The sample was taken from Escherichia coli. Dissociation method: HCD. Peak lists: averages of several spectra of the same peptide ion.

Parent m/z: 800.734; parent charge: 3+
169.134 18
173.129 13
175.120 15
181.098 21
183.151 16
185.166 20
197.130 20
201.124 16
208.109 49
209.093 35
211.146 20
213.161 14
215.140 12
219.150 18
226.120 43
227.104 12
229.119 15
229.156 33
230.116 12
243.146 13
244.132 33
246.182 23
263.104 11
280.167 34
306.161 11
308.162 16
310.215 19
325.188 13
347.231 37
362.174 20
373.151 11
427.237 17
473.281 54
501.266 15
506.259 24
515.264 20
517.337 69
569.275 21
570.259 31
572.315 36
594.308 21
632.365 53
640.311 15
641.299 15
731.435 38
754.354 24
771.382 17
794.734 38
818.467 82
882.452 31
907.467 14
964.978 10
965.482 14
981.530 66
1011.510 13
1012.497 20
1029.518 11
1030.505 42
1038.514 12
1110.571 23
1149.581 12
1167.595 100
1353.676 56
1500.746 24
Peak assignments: 246.182 (y2); 347.231 (y3); 517.337 (y5); 632.365 (y6); 731.435 (y7); 818.467 (y8); 981.530 (y9); 1110.571 (y10); 1167.595 (y11); 1353.676 (y12); 1500.746 (y13); 907.467 (y16^2); 964.978 (y17^2); 1038.514 (y18^2); 226.120 (b2); 325.188 (b3); 229.156 (y2-17); 1149.581 (y11-18); 208.109 (b2-18); 209.093 (b2-17); 308.162 (b3-17); 569.275 (b5-18); 570.259 (b5-17); 640.311 (b6-18); 641.299 (b6-17); 754.354 (b7-18); 882.452 (b8-18); 1029.518 (b9-18); 1030.505 (b9-17); 515.264 (b9-18^2); 794.734 (prec-18^3); 169.134 (internal PV-28); 173.129 (internal TV-28); 197.130 (internal PV); 201.124 (internal TV); 215.140 (internal LT); 243.146 (internal NK); 263.104 (internal FD); 362.174 (internal VFD); 373.151 (internal WGE); 965.482 (y17^2 isotope)
Peptide: QPVFDANKFWGEYSVDGLTVK (confidence 0.99)
Elemental formula: C112H162N26O33
Theoretical neutral mass: 2399.1798 Da
Share of listed intensity explained: 72%
Order taken from the database: Q1-P2, A6-K8, G17-L18, V20-K21